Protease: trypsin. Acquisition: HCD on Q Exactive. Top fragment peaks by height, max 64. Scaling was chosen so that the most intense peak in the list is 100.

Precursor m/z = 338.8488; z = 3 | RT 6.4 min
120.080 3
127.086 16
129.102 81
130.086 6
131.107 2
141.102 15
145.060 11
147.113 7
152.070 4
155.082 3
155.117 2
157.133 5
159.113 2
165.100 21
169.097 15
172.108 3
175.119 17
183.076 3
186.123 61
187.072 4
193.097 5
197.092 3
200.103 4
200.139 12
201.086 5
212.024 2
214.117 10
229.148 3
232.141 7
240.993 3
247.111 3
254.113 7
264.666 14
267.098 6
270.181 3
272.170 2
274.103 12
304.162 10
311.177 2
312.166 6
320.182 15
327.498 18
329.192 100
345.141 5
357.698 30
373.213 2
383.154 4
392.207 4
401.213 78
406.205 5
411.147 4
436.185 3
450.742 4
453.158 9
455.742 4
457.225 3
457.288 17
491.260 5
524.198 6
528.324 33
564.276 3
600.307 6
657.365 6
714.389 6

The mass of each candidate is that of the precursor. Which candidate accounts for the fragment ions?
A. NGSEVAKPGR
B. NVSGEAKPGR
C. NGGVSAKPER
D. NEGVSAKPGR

Option: B; peptide: NVSGEAKPGR.

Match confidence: confident, 99%
Peak identities: 127.086 -> int PG-CO, 145.060 -> int SG, 155.082 -> int PG, 165.100 -> y3++, 175.119 -> y1, 183.076 -> int EA-H2O, 186.123 -> a2, 187.072 -> int GE, 197.092 -> b2-NH3, 200.139 -> int AK, 201.086 -> int EA, 214.117 -> b2, 229.148 -> y4++, 232.141 -> y2, 264.666 -> y5++, 274.103 -> int SGE, 312.166 -> y3-NH3, 320.182 -> y6-H2O++, 329.192 -> y3, 345.141 -> int SGEA, 357.698 -> y7++, 392.207 -> b8++, 401.213 -> y8++, 457.288 -> y4, 528.324 -> y5, 657.365 -> y6, 714.389 -> y7